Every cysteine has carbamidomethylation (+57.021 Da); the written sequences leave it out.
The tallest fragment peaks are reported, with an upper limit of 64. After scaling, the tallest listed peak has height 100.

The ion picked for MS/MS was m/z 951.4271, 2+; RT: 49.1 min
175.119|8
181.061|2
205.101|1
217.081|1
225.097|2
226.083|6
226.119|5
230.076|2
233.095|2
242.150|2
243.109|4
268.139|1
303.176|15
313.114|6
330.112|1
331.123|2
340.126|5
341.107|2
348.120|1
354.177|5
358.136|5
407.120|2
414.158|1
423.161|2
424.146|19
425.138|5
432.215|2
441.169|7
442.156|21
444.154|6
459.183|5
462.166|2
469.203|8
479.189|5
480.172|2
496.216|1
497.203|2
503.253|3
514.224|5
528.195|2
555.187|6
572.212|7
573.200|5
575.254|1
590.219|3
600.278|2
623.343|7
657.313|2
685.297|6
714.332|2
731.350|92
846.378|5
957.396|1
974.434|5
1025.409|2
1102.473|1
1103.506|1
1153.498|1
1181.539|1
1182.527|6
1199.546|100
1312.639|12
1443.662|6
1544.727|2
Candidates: {"QNDTMLPQQDPMAEQR": "99%"}
PTMs: none | Molecular formula: C76H124N24O29S2 | Calculated mass: 1900.8407 Da | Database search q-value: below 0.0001 | Precursor neutral mass: 1900.840 Da | Residues the ladder does not order: Q1-N2, P11-M12
Assigned peaks:
| m/z | ion |
|---|---|
| 175.119 | y1+ |
| 205.101 | int(TM-CO) |
| 217.081 | int(DT) |
| 225.097 | b2-H2O+ |
| 226.083 | b2-NH3+ |
| 226.119 | int(PQ) |
| 230.076 | int(ND) |
| 233.095 | int(TM) |
| 243.109 | b2+ |
| 303.176 | y2+ |
| 313.114 | int(NDT-H2O) |
| 330.112 | int(DTM-H2O) |
| 331.123 | int(NDT) |
| 340.126 | b3-H2O+ |
| 341.107 | b3-NH3+ |
| 348.120 | int(DTM) |
| 354.177 | int(PQQ) |
| 358.136 | b3+ |
| 432.215 | y3+ |
| 441.169 | b4-H2O+ |
| 442.156 | b4-NH3+ |
| 459.183 | b4+ |
| 462.166 | int(NDTM) |
| 469.203 | int(PQQD) |
| 503.253 | y4+ |
| 572.212 | b5-H2O+ |
| 573.200 | b5-NH3+ |
| 590.219 | b5+ |
| 600.278 | y10++ |
| 685.297 | b6-H2O+ |
| 714.332 | y6-NH3+ |
| 731.350 | y6+ |
| 846.378 | y7+ |
| 957.396 | y8-NH3+ |
| 974.434 | y8+ |
| 1102.473 | y9+ |
| 1153.498 | b10-H2O+ |
| 1181.539 | y10-H2O+ |
| 1182.527 | y10-NH3+ |
| 1199.546 | y10+ |
| 1312.639 | y11+ |
| 1443.662 | y12+ |
| 1544.727 | y13+ |

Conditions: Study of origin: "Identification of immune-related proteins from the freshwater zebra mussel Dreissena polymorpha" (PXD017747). Organism of origin: Dreissena polymorpha. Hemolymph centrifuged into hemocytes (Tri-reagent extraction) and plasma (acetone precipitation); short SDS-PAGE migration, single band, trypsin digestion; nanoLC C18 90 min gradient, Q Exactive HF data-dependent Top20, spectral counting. Protease used: trypsin. Measurements were performed with Q Exactive HF as the instrument.